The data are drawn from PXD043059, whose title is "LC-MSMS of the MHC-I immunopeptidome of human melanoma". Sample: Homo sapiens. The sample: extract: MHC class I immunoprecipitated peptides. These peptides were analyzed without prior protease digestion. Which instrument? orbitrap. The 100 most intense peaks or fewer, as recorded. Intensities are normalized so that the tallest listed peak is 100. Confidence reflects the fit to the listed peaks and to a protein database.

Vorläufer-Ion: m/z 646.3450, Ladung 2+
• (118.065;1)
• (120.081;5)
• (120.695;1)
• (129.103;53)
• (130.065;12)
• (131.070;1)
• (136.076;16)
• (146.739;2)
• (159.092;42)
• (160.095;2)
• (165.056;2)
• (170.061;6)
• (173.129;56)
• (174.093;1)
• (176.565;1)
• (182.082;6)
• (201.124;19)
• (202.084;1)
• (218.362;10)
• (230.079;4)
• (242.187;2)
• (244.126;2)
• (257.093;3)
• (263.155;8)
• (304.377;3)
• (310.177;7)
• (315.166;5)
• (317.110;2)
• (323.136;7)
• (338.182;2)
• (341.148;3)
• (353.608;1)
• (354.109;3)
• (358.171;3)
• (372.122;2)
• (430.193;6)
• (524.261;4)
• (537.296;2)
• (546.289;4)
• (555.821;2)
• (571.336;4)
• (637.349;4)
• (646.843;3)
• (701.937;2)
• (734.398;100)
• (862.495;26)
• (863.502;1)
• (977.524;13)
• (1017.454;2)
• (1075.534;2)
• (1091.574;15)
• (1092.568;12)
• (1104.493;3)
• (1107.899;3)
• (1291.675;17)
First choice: SINDKPLWRY
Match confidence: 0.99
Molecular formula: C60H90N16O16 | Intensity explained: 69% | Bonds covered: 8 of 9 | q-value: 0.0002 | Taxon: Homo sapiens | Precursor neutral mass: 1290.675 Da
Explained peaks:
mz,ion
182.082,y1+
338.182,y2+
524.261,y3+
637.349,y4+
734.398,y5+
862.495,y6+
977.524,y7+
1091.574,y8+
546.289,y8++
201.124,b2+
315.166,b3+
430.193,b4+
173.129,a2+
1291.675,precursor+
202.084,int(ND-CO)
230.079,int(ND)
358.171,int(NDK)
136.076,imm(Y)
159.092,imm(W)
160.095,imm(W) M+1
863.502,y6+ M+1
1092.568,y8+ M+1